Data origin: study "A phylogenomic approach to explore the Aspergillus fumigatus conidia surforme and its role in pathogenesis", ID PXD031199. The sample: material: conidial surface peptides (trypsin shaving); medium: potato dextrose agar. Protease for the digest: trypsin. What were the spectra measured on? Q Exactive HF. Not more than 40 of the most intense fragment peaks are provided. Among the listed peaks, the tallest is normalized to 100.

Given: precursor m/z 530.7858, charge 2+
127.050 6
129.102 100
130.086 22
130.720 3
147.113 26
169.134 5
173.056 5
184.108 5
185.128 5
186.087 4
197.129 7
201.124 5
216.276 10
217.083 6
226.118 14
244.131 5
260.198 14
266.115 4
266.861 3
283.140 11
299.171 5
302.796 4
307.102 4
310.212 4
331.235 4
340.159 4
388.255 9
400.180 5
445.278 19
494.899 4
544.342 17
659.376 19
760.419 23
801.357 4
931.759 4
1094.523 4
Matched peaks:
147.11	y1+
260.20	y2+
331.24	y3+
388.26	y4+
445.28	y5+
544.34	y6+
659.38	y7+
760.42	y8+
173.06	b2+
129.10	y1-H2O+
130.09	y1-NH3+
283.14	b3-H2O+
185.13	internal AL
186.09	internal GGA
217.08	internal TD
244.13	internal DK
299.17	internal GGAL
Leading candidate: GDKTDVGGALK, firm
PTMs: none | Calculated mass: 1059.5560 Da | Explained intensity: 75% | Backbone bonds with an ion: 9 of 10 | Protein match: Hydrophobin (ALT_5438, A0AAN4PK28) | Residues: 60-70 | Precursor neutral mass: 1059.557 Da | Peptide ends: one end was not made by the enzyme | Order not shown by the fragments: G1-D2